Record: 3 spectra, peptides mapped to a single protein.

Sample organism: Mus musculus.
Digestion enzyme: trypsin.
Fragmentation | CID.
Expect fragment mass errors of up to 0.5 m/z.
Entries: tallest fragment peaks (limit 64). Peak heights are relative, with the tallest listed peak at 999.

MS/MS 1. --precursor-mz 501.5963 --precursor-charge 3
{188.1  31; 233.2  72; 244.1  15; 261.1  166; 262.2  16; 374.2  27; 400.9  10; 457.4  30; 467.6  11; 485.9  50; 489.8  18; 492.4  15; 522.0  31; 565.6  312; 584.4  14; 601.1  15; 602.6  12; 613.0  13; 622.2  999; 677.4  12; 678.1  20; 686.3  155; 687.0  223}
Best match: MEISELNRNIQR
Estimated confidence: high, 99%
Other candidates: none close
Fragment annotation: {"a2": 233.2, "b2": 261.1, "b3": 374.2, "y7^2+": 457.4, "y8^2+": 522.0, "y9^2+": 565.6, "y10^2+": 622.2, "y5 or y11^2+": 686.3}

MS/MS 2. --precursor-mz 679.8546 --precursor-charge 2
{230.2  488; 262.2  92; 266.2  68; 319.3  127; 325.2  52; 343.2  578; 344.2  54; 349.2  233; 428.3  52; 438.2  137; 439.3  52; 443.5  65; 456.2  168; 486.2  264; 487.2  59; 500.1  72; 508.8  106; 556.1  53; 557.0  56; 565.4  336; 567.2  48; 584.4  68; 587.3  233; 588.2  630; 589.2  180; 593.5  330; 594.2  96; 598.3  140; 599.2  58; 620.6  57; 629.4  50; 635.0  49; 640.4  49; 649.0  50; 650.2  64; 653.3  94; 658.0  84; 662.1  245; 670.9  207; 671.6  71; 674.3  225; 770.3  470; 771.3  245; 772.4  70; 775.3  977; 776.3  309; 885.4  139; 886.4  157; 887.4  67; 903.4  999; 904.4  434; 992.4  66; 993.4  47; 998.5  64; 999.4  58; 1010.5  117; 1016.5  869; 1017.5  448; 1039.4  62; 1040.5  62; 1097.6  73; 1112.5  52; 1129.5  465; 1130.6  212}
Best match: TQILQTSTHSSR
Estimated confidence: high, 99%
Other candidates: none close
Fragment annotation: {"b2": 230.2, "y2": 262.2, "b3-18": 325.2, "b3": 343.2, "y3": 349.2, "a4": 428.3, "b4-18": 438.2, "b4": 456.2, "y4": 486.2, "y4 13C": 487.2, "y9^2+": 508.8, "y10^2+": 565.4, "b5-17": 567.2, "b5": 584.4, "y5": 587.3, "y11^2+": 629.4, "p-18^2+": 670.9, "y6": 674.3, "b7": 772.4, "y7": 775.3, "y7 13C": 776.3, "y8-18": 885.4, "y8-17": 886.4, "y8-17 13C": 887.4, "y8": 903.4, "y8 13C": 904.4, "y9-18": 998.5, "b9": 1010.5, "y9": 1016.5, "y9 13C": 1017.5, "b10": 1097.6, "y10-17": 1112.5, "y10": 1129.5, "y10 13C": 1130.6}

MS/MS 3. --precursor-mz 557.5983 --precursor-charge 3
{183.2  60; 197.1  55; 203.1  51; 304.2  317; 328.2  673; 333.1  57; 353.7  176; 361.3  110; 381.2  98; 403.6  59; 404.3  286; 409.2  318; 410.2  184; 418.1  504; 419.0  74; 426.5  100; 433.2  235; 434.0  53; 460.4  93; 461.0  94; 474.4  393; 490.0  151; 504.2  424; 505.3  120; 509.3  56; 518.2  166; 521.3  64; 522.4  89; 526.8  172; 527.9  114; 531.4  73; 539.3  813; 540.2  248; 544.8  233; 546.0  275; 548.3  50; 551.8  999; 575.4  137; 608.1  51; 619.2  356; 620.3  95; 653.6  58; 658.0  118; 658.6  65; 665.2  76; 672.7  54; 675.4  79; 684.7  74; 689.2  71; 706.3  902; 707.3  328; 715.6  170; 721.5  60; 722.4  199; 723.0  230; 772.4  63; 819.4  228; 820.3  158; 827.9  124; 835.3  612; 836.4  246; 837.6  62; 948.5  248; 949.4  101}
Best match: QVEGMHGLISDAEER
Estimated confidence: high, 99%
Other candidates: none close
Fragment annotation: {"y2": 304.2, "y6^2+": 353.7, "b7-18^2+": 361.3, "y3": 433.2, "y3 13C": 434.0, "b9-18^2+": 474.4, "y4": 504.2, "y4 13C": 505.3, "b10-17^2+ or b10-18^2+": 518.2, "b10^2+": 526.8, "p-18^3+": 551.8, "b11-18^2+": 575.4, "y5": 619.2, "y5 13C": 620.3, "y12^2+": 658.0, "b6-17": 665.2, "b13-18^2+": 675.4, "y6-17": 689.2, "y6": 706.3, "y6 13C": 707.3, "y13^2+": 722.4, "y7": 819.4, "b9-17": 948.5, "b9-17 13C": 949.4}

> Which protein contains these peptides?
Keratin, type II cytoskeletal 1b (Krt77, Q6IFZ6).

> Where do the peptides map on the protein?
MEISELNRNIQR (383-394), QVEGMHGLISDAEER (405-419), TQILQTSTHSSR (556-567).

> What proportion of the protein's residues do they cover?
Residues covered: 39; residues in the protein: 572; coverage: 7%.